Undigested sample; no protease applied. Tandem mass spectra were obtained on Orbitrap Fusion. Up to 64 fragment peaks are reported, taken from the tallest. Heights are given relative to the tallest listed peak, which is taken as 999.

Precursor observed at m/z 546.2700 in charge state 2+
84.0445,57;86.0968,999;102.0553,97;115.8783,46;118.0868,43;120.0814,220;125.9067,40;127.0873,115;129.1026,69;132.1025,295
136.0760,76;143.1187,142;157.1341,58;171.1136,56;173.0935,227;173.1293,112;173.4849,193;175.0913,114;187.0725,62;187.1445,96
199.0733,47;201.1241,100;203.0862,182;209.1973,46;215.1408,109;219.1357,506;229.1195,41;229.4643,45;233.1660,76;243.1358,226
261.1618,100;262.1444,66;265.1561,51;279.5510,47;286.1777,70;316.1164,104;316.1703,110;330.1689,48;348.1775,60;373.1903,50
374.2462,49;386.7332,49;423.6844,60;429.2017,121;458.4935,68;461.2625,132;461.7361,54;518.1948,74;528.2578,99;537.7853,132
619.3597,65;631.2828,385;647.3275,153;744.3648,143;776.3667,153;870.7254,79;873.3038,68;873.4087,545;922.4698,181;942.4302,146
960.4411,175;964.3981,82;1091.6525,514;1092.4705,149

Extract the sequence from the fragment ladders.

Charge 2+ and m/z 546.2700 put the neutral mass of the precursor at 1090.525 Da.

Start at 19.018 (water plus a proton) and follow the y series from the C-terminus:
y1 132.1025: +113.0847 = L/I
y2 219.1357: +87.0332 = S
y3 348.1775: +129.0418 = E
y4 461.2625: +113.0850 = L/I
y? 647.3275: +186.0650 = a gap that fits W, or A + D, or E + G (order open)
y? 776.3667: +129.0392 = E
From the final y ion to the whole peptide (MH+): 315.17 = a gap, not read here

b series | from N-terminus | start H+ (1.007):
b2 203.0862: +202.0789 = a gap that fits A + M, or C + V, or D + S, or T + T (order open)
b3 316.1703: +113.0841 = L/I
b? 631.2828: +315.1125 = a gap that fits E + W (order open)
b? 744.3648: +113.0820 = L/I
b? 873.4087: +129.0439 = E
b? 960.4411: +87.0324 = S
Final b -> MH+ less water: 113.08 = L/I

Combined: [202.0789]LE[186.0650]LESL. These steps give only the mass of each gap. Read L as L or I.

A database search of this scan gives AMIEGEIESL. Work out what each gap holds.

202.0789 Da is AM, whose residues add up to 202.078.
186.0650 Da is GE, whose residues add up to 186.064.
The whole peptide comes to 1090.522 Da, against 1090.525 measured.

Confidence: 99%
Interpreted peaks: 86.0968 -> imm L/I, 873.4087 -> b8, 219.1357 -> y2, 631.2828 -> b6, 132.1025 -> y1, 243.1358 -> internal-IE, 203.0862 -> b2, 960.4411 -> b9, 647.3275 -> y6, 776.3667 -> y7, 942.4302 -> b9-H2O, 744.3648 -> b7, 461.2625 -> y4, 429.2017 -> internal-IEGE, 175.0913 -> a2, 316.1703 -> b3, 215.1408 -> internal-IE-CO, 316.1164 -> internal-EGE, 201.1241 -> y2-H2O, 102.0553 -> imm E, 187.0725 -> internal-EG, 348.1775 -> y3, 84.0445 -> imm E-H2O, 330.1689 -> y3-H2O